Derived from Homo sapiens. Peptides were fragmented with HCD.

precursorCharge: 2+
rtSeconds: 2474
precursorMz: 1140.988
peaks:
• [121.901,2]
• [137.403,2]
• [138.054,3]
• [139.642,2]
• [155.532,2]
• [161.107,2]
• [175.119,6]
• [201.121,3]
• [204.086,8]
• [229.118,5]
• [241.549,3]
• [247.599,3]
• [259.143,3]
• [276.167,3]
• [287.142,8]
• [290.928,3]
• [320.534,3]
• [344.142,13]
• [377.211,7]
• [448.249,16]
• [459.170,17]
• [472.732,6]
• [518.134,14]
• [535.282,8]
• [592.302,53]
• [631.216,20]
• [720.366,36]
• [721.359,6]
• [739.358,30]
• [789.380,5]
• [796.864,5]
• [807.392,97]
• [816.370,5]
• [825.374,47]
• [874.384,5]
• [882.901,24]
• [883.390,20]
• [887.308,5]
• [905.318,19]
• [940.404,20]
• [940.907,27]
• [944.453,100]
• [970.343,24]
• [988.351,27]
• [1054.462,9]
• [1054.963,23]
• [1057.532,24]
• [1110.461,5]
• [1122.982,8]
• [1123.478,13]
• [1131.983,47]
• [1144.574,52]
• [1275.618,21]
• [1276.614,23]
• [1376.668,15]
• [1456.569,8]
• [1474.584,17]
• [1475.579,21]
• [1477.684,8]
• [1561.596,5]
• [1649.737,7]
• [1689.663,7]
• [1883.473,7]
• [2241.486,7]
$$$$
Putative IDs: {"(+42.01)-MLDDDGDTTMSLHSQGSATTR": "99%"}
Calculated mass: 2279.9634 Da
Intensity explained: 82%
From protein: C-type lectin domain family 1 member A (CLEC1A, Q8NC01)
Measured neutral mass: 2279.961 Da
Fragment matches: 175.12 y1 | 201.12 internal-SL | 229.12 internal-LD | 259.14 a2 | 276.17 y2 | 287.14 b2 | 344.14 internal-LDD | 377.21 y3 | 448.25 y4 | 459.17 internal-LDDD | 535.28 y5 | 592.30 y6 | 720.37 y7 | 739.36 y14^2 | 789.38 y8-H2O | 796.86 y15^2 | 807.39 y8 | 816.37 y16-H2O^2 | 825.37 y16^2 | 874.38 y17-NH3^2 | 882.90 y17^2 | 887.31 b8-H2O | 905.32 b8 | 940.40 y18^2 | 940.91 y18^2 M+1 | 944.45 y9 | 988.35 b9-H2O | 1054.46 y20^2 | 1057.53 y10 | 1131.98 p-H2O^2 | 1144.57 y11 | 1275.62 y12 | 1276.61 y12 M+1 | 1376.67 y13 | 1456.57 b13-H2O | 1474.58 b13 | 1475.58 b13 M+1 | 1477.68 y14 | 1561.60 b14 | 1649.74 y16 | 1689.66 b15